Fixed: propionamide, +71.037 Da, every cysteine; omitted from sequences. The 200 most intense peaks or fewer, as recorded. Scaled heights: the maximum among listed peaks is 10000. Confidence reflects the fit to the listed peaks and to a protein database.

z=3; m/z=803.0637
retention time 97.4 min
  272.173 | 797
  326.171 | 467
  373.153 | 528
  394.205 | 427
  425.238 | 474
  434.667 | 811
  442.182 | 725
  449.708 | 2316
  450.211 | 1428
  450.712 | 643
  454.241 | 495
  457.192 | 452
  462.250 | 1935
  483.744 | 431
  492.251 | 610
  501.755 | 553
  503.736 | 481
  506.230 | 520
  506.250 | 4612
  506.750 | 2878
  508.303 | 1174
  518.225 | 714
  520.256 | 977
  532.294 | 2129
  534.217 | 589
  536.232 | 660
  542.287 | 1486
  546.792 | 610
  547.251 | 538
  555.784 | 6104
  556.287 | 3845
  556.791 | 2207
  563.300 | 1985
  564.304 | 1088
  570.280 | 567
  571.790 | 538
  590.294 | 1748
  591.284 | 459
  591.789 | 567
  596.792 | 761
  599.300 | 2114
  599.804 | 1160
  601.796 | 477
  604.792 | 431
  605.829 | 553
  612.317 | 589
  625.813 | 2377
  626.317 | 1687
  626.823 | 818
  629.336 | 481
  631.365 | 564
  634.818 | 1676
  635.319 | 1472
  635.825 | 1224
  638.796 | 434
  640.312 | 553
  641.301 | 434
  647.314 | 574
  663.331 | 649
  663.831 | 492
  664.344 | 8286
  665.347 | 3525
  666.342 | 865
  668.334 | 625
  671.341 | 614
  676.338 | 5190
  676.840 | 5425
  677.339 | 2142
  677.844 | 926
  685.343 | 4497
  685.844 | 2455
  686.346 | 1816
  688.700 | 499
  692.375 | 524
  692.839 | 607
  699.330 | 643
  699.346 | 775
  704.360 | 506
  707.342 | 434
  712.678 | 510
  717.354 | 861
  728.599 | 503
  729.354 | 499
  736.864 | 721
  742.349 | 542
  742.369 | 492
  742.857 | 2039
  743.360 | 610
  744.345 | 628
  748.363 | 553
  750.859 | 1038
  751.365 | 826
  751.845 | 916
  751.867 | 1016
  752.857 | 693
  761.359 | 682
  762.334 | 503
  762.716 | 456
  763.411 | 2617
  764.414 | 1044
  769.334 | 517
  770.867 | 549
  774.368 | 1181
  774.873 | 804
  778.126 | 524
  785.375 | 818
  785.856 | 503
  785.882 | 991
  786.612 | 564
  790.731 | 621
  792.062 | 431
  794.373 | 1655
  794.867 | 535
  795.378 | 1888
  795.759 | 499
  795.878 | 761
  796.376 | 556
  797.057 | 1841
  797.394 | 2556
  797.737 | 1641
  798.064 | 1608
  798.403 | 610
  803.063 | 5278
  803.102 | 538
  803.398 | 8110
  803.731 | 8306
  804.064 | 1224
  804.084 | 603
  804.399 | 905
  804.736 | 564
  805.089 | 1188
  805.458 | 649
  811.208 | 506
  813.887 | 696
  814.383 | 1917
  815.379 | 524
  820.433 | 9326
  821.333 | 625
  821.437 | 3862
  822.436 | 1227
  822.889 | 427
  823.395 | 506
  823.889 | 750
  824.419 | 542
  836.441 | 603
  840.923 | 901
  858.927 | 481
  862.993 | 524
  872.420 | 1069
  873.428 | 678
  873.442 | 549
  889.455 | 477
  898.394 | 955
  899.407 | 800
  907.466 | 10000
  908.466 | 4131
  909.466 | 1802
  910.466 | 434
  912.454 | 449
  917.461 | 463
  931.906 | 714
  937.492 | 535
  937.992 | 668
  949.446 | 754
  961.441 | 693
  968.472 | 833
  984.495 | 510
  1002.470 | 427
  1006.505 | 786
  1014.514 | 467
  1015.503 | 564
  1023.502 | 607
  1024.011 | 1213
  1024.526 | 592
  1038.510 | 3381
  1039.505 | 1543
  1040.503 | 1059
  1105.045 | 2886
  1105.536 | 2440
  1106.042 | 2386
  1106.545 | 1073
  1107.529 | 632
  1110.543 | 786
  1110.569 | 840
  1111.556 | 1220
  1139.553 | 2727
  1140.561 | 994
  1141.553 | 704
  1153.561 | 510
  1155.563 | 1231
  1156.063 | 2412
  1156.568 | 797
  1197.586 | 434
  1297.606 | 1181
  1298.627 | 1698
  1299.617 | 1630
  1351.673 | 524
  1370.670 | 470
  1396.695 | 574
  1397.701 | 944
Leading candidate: PTYGDLNHLVSATMSGVTTCLR (near certain, 99%)
Precursor error: +0.9 ppm
Bond coverage: 18 of 21
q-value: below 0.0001
Order not shown by the fragments: G4-D5, C20-R22
Matched peaks: y3 462.250, y4 563.300, y5 664.344, y6 763.411, y7 820.433, y8 907.466, y8^2+ 454.241, y9 1038.510, y10 1139.553, y10^2+ 570.280, y12 1297.606, y13 1396.695, y17^2+ 937.492, y19^2+ 1023.502, y20^2+ 1105.045, y21^2+ 1155.563, b5 534.217, b6 647.314, b7 761.359, b8 898.394, b8^2+ 449.708, b9^2+ 506.250, b10 1110.569, b10^2+ 555.784, b11 1197.586, b11^2+ 599.300, b12^2+ 634.818, b13^2+ 685.343, b14^2+ 750.859, b15^2+ 794.373, b16^2+ 822.889, b17^2+ 872.420, y8-H2O 889.455, y11-H2O^2+ 596.792, y12-H2O^2+ 640.312, y19-H2O^2+ 1014.514, b11-H2O^2+ 590.294, b12-H2O^2+ 625.813, b13-H2O 1351.673, b13-H2O^2+ 676.338, b13-NH3^2+ 676.840, b14-NH3^2+ 742.349, b15-H2O^2+ 785.375, b15-NH3^2+ 785.856, b16-H2O^2+ 813.887, b16-NH3^2+ 814.383, precursor-H2O^3+ 797.057, precursor^3+ 803.063, b8^2+ isotope 450.211, b8^2+ 2nd isotope 450.712, b9^2+ isotope 506.750, b10^2+ isotope 556.287, b10^2+ 2nd isotope 556.791, y4 isotope 564.304, b11^2+ isotope 599.804, b12-H2O^2+ isotope 626.317, b12-H2O^2+ 2nd isotope 626.823, b12^2+ isotope 635.319, b12^2+ 2nd isotope 635.825, y5 isotope 665.347, b13-NH3^2+ isotope 677.339, b13-NH3^2+ 2nd isotope 677.844, b13^2+ isotope 685.844, b13^2+ 2nd isotope 686.346, b14^2+ isotope 751.365, b14^2+ 2nd isotope 751.867, y6 isotope 764.414, b15-H2O^2+ isotope 785.882, b15^2+ isotope 794.867, precursor-H2O^3+ isotope 797.394, precursor^3+ isotope 803.398, precursor^3+ 2nd isotope 803.731, precursor^3+ 3rd isotope 804.064, y7 isotope 821.437, y7 2nd isotope 822.436, b16^2+ isotope 823.395, y8 isotope 908.466, y8 2nd isotope 909.466, y8 3rd isotope 910.466, y17^2+ isotope 937.992, y19^2+ isotope 1024.011, y9 isotope 1039.505, y9 2nd isotope 1040.503, y10 isotope 1140.561, y21^2+ isotope 1156.063, y21^2+ 2nd isotope 1156.568, y13 isotope 1397.701

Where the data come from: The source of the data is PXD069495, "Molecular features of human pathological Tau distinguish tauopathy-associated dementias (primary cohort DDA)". Organism of origin: Homo sapiens. Sample details: material: cerebral cortex; clinical group: chronic traumatic encephalopathy; extract: sarkosyl-insoluble fraction. The protein sample was treated with trypsin for digestion. Run on timsTOF Pro.